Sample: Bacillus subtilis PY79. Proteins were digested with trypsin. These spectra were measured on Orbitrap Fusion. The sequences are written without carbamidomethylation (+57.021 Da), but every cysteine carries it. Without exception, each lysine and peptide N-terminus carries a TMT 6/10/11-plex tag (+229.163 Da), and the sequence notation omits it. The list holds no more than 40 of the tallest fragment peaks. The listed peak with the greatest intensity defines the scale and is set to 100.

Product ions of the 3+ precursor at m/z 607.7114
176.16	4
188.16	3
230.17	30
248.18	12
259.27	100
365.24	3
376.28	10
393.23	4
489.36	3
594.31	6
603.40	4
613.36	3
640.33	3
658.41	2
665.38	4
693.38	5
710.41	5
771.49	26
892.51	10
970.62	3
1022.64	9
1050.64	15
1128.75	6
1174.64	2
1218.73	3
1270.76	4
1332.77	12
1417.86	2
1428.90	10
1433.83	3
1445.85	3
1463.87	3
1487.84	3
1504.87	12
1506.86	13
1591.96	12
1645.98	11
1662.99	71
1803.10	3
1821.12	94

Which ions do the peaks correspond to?
376.28: y1 +K
489.36: y2 +I
603.40: y3 +N
771.49: y5 +PA
1128.75: y6 +K
1428.90: y10
393.23: b1 +Y
594.31: b4 +GGS
693.38: b5 +V
1050.64: b6 +K
1218.73: b8 +PA
1332.77: b9 +N
1445.85: b10 +I
365.24: a1
665.38: a5
1022.64: a6
1417.86: a10
1821.12: precursor
230.17: whole tag

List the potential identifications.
{"YGGSVKPANIK": "confident, 99%"}

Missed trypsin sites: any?
None were missed.

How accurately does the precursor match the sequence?
The m/z calculates to 607.7116, so the error is -0.3 ppm.

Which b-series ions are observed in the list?
b1, b4, b5, b6, b8, b9 and b10.

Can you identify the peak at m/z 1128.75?
That's y6 at m/z 1128.75, in other words the last 6 residues (KPANIK), charge 1+.